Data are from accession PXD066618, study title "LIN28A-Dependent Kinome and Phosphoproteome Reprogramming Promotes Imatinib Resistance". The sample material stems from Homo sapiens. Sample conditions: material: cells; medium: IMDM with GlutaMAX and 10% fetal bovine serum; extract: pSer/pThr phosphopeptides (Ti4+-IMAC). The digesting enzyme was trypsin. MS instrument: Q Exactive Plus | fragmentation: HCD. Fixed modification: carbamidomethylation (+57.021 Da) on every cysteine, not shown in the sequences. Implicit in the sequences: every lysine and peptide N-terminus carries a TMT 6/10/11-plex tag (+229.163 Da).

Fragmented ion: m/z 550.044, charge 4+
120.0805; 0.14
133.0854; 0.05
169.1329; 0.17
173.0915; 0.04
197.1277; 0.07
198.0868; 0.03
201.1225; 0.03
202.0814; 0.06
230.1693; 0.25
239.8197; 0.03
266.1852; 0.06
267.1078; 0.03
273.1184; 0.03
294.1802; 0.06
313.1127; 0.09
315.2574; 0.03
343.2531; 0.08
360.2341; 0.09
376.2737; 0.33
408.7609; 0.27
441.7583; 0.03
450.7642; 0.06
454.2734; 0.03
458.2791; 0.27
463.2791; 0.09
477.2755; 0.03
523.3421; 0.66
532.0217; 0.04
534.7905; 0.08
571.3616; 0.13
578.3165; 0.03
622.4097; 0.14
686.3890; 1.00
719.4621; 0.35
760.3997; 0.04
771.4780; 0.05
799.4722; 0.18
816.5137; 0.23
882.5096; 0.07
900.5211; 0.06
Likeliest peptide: LDLDLTADS(ph)QPPVFK (likely); else LDLDLT(ph)ADSQPPVFK (long shot)
These differ only in where the modification sits.
Identified fragments (first sequence):
| m/z | ion |
|---|---|
| 686.3890 | b4 |
| 523.3421 | y2 |
| 719.4621 | y4 |
| 376.2737 | y1 |
| 408.7609 | y5^2 |
| 458.2791 | b2 |
| 230.1693 | intact tag |
| 816.5137 | y5 |
| 799.4722 | b5 |
| 169.1329 | int(PV-28) |
| 622.4097 | y3 |
| 120.0805 | immonium F |
| 571.3616 | b3 |
| 360.2341 | y4^2 |
| 343.2531 | b1 |
| 197.1277 | int(PV) |
| 882.5096 | b6-18 |
| 294.1802 | int(PPV) |
| 900.5211 | b6 |
| 771.4780 | a5 |
| 173.0915 | int(TA) |
| 315.2574 | a1 |